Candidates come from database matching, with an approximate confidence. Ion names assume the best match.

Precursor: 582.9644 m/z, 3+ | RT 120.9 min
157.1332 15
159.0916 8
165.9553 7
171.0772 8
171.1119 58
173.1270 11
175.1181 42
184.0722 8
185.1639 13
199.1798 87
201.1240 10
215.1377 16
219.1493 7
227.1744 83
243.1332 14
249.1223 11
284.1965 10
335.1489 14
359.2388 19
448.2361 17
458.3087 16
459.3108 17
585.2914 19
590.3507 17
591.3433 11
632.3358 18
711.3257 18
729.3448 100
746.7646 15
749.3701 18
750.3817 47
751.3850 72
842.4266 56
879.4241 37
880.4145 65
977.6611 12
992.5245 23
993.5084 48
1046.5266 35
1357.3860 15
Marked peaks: 171.11 int LG, 173.13 int VT-CO, 175.12 y1+, 199.18 a2+, 201.12 int VT, 227.17 b2+, 335.15 y2+, 448.24 y3+, 585.29 y4+, 711.33 y13++, 729.34 y6+, 842.43 y7+, 1046.53 y9+
Interpretation: ILVTGGC(cam)GFLGSHLC(cam)R [99%]
PTMs: carbamidomethylation on C7 and carbamidomethylation on C15
Molecular formula: C75H123N23O21S2
Error: +0.5 ppm
Explained intensity: 49%
Backbone bonds with an ion: 9 of 15
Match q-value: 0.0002
Observed mass: 1745.871 Da
Stretches of unproven order: T4-C7, G8-F9, G11-S12

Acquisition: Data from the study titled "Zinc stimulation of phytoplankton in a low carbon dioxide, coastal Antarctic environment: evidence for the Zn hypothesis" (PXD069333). Sample details: organism: marine phytoplankton community (marine metagenome); material: seawater particulate biomass on GFF filter; setting: coastal Antarctic surface ocean, shipboard incubation. Cleavage enzyme: trypsin. Measured on Orbitrap Fusion.